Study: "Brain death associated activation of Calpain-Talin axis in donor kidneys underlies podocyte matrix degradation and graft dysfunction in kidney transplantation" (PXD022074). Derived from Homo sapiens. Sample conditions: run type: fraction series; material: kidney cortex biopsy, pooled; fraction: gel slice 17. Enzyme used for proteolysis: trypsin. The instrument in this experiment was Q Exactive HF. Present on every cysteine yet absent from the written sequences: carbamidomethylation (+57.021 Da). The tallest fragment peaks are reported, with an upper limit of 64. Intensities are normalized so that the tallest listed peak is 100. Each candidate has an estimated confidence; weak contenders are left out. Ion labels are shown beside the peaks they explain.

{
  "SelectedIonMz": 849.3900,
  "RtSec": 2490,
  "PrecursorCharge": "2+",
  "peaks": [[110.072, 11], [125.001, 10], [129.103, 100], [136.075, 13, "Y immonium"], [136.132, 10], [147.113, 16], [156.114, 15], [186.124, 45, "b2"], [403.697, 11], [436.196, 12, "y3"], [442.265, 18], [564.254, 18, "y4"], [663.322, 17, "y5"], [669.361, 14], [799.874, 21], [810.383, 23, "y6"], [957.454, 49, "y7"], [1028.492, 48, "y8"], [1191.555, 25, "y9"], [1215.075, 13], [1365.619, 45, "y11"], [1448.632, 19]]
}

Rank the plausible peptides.
GKM[Oxidation]SSYAFFVQTCR, probability 99%

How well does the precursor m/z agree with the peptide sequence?
Theoretical m/z 849.3924; mass error -2.8 ppm.

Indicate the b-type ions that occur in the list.
b2.